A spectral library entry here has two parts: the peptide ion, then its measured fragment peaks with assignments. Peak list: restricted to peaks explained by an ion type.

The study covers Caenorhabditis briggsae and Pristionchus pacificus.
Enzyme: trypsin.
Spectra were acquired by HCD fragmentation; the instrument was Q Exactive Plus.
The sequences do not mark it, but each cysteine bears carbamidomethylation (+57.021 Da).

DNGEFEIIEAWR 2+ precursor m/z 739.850
peak 102.056 7 "E immonium"
peak 120.081 57 "F immonium"
peak 175.119 26 "y1"
peak 187.072 10 "internal GE"
peak 202.083 9 "a2"
peak 212.067 11 "b2-H2O"
peak 213.051 12 "b2-NH3"
peak 230.077 55 "b2"
peak 249.125 4 "internal EF-CO"
peak 269.089 11 "b3-H2O"
peak 270.071 7 "b3-NH3"
peak 277.119 21 "internal EF"
peak 287.099 42 "b3"
peak 301.115 5 "internal NGE"
peak 334.140 6 "internal GEF"
peak 361.198 18 "y2"
peak 388.147 12 "a4"
peak 390.202 6 "internal FEI"
peak 398.131 11 "b4-H2O"
peak 399.115 28 "b4-NH3"
peak 416.142 23 "b4"
peak 432.236 34 "y3"
peak 463.183 4 "internal GEFE"
peak 545.195 4 "b5-H2O"
peak 546.184 9 "b5-NH3"
peak 561.279 50 "y4"
peak 563.205 4 "b5"
peak 674.247 5 "b6-H2O"
peak 674.362 87 "y5"
peak 675.227 9 "b6-NH3"
peak 692.252 7 "b6"
peak 730.850 7 "precursor-H2O 2+"
peak 731.341 6 "precursor-NH3 2+"
peak 787.447 68 "y6"
peak 788.310 6 "b7-NH3"
peak 805.336 5 "b7"
peak 898.477 4 "y7-H2O"
peak 916.490 71 "y7"
peak 1063.559 100 "y8"
peak 1192.604 16 "y9"
peak 1249.624 26 "y10"
Confidence: 99%